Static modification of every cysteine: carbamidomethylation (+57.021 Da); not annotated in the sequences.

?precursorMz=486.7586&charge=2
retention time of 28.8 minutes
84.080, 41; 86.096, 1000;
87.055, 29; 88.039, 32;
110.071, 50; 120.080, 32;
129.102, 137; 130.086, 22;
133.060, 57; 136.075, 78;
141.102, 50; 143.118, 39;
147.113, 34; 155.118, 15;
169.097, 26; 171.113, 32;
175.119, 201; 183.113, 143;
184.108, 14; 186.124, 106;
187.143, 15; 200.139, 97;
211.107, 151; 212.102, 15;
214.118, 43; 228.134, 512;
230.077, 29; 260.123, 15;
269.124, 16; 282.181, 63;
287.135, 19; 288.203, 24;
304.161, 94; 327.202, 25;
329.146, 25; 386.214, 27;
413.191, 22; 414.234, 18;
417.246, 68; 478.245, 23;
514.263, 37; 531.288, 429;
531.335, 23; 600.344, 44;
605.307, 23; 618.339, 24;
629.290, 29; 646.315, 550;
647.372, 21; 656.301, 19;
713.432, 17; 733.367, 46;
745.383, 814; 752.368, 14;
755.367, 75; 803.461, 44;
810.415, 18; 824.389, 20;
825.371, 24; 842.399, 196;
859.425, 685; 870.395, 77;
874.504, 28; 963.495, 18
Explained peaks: 175.119 = y1, 304.161 = y2, 417.246 = y3, 531.288 = y4, 646.315 = y5, 745.383 = y6, 859.425 = y7, 228.134 = b2, 327.202 = b3, 287.135 = y2-NH3, 514.263 = y4-NH3, 629.290 = y5-NH3, 842.399 = y7-NH3, 211.107 = b2-NH3, 200.139 = a2, 478.245 = precursor-NH3++, 186.124 = internal NV-CO, 214.118 = internal NV, 230.077 = internal DN, 329.146 = internal NVD, 86.096 = immonium L/I, 87.055 = immonium N, 88.039 = immonium D
Interpretation: INVDNIER, 0.99
Modifications: none
Molecular formula: C40H69N13O15
Share of listed intensity explained: 77%
Cleavages seen: 7 of 7
Measured neutral mass: 971.503 Da
Order not fixed by the main ion series: none
Probably co-isolated: TGTLTIPNR/2 at m/z 486.78, with 260.123 = b3, 386.214 = y3, 600.344 = y5, 713.432 = y6

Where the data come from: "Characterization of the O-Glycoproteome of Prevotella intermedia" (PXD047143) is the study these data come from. The sample under study is from Prevotella intermedia ATCC 25611 = DSM 20706. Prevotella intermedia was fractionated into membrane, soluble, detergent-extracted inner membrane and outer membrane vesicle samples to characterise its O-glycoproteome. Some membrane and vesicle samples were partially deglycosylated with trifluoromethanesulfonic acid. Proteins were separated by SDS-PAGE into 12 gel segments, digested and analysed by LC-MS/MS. Protease used: trypsin. Instrument for these spectra: Orbitrap Fusion Lumos.